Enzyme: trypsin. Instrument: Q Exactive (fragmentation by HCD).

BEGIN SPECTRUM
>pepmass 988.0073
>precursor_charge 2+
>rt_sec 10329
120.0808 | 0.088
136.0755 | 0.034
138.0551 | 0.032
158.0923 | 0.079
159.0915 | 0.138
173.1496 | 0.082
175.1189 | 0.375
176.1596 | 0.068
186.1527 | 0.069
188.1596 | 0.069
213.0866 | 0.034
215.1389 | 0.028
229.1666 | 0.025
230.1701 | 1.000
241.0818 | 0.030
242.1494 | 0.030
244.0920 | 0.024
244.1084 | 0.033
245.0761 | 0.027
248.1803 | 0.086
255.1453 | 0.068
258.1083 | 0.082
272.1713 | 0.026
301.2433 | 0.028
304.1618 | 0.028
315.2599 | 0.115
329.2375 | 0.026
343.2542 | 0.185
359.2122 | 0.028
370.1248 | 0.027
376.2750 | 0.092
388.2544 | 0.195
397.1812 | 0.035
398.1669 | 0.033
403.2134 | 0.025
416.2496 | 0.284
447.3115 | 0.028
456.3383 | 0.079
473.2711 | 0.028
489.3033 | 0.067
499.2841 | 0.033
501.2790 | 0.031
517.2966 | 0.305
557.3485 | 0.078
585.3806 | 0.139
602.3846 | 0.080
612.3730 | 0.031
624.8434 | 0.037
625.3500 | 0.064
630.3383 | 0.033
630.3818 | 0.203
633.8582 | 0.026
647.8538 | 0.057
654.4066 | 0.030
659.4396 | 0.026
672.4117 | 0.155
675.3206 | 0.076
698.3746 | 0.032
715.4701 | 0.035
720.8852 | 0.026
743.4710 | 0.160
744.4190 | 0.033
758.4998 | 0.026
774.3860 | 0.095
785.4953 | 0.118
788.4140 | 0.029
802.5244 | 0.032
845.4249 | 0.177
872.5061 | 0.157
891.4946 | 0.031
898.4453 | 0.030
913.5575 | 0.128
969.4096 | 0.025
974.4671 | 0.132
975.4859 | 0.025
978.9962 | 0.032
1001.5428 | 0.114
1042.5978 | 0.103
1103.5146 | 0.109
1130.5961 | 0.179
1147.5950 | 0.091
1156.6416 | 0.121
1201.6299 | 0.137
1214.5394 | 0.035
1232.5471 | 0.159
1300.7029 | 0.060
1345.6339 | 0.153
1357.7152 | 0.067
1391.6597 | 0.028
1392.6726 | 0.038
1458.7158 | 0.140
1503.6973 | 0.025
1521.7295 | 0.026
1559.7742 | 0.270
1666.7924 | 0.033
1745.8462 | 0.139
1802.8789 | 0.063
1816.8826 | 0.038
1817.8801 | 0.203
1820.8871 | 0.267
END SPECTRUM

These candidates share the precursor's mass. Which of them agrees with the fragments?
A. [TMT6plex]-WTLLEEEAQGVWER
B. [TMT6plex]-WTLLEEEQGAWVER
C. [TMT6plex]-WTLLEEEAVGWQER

Answer: C

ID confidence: 99%
Ion assignments:
175.1189  y1
304.1618  y2
675.3206  y5
774.3860  y6
845.4249  y7
974.4671  y8
1103.5146  y9
1232.5471  y10
1345.6339  y11
1458.7158  y12
1559.7742  y13
416.2496  b1
517.2966  b2
630.3818  b3
743.4710  b4
872.5061  b5
1001.5428  b6
1130.5961  b7
1201.6299  b8
1300.7029  b9
1357.7152  b10
158.0923  y1-NH3
1214.5394  y10-H2O
499.2841  b2-H2O
612.3730  b3-H2O
388.2544  a1
489.3033  a2
602.3846  a3
715.4701  a4
978.9962  precursor-H2O 2+
215.1389  int TL
244.1084  int GW
258.1083  int QE
159.0915  imm. W
230.1701  whole tag
Probable co-eluting peptide: [TMT6plex]-LLESLQENHFQEDEQFLGAVMPR/3 at m/z 987.17, with y2 272.1713, y3 403.2134, b2 456.3383, b3 585.3806, y6 630.3383, b4 672.4117, b5 785.4953, b6 913.5575, b7 1042.5978, y10 1147.5950, b8 1156.6416, y12 1391.6597, y14 1666.7924